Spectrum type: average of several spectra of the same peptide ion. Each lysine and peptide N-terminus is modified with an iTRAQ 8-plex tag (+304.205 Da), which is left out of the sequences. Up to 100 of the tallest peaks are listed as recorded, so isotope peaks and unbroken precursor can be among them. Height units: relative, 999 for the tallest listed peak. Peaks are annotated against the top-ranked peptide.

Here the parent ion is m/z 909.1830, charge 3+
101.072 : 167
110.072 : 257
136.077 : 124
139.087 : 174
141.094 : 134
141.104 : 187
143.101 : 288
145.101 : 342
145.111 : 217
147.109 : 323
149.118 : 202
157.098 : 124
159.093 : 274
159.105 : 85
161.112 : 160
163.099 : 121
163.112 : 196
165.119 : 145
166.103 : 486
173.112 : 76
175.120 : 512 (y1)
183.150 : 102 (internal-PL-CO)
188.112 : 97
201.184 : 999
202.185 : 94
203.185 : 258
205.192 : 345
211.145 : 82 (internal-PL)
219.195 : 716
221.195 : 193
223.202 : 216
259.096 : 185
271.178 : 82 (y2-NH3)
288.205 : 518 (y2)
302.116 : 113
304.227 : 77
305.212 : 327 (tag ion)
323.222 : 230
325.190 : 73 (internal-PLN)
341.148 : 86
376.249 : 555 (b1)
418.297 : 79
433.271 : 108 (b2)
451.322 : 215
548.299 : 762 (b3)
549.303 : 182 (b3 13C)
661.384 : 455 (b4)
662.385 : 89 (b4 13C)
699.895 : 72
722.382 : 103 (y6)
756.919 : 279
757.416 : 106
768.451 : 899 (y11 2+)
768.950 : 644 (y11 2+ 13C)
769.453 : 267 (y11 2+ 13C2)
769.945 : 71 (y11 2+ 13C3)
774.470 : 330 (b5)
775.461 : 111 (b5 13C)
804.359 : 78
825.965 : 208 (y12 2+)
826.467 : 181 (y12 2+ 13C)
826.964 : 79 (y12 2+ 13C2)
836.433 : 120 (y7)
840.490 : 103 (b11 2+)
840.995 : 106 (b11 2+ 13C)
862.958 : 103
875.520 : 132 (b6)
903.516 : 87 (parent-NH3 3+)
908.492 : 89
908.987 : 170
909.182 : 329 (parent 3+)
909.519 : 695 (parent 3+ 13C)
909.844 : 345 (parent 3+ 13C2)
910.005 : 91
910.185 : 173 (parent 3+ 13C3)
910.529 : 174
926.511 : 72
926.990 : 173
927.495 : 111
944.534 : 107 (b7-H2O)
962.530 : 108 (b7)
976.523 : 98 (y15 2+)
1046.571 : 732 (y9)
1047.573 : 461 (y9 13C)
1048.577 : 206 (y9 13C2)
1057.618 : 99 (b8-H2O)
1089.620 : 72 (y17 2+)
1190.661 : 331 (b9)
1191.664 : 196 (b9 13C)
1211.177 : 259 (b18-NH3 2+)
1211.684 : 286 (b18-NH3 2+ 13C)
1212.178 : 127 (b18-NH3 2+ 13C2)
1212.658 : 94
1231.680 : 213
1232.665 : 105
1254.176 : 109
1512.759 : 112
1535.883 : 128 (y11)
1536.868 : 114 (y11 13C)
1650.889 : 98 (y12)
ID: AGDIITSLN[Deamidated]GKPLNSFAELR
ID confidence: almost certain, 99%
Bonds covered: 14 of 19
Species: Escherichia coli
Stretches of unproven order: G10-K11, P12-L13, S15-E18

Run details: The biological source of the sample is Escherichia coli. The spectra were recorded with HCD fragmentation.